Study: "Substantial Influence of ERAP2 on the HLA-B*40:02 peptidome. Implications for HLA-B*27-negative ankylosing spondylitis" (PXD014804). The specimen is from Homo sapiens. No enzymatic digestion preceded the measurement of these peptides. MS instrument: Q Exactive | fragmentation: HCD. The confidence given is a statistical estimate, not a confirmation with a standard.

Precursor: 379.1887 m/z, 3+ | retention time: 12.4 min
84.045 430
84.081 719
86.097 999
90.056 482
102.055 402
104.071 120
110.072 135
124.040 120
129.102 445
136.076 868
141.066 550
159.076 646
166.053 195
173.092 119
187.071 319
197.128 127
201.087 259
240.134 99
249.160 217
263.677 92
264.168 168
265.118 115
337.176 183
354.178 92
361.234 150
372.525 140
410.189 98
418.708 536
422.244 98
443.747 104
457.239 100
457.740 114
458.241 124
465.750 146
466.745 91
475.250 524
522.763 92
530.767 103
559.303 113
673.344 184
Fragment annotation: 166.053 y1, 422.244 y3, 559.303 y4, 673.344 y5, 337.176 y5 2+, 418.708 y6 2+, 475.250 y7 2+, 187.071 b2, 530.767 y8-H2O 2+, 159.076 a2, 84.045 imm. E-H2O, 84.081 imm. K-NH3, 86.097 imm. L/I, 102.055 imm. E, 110.072 imm. H, 136.076 imm. Y
Best match: GEIYNHKKM[+15.9949] (prob. 99%)
Elemental formula: C49H78N14O15S
Explained intensity: 61%
Cleavages seen: 6 of 8
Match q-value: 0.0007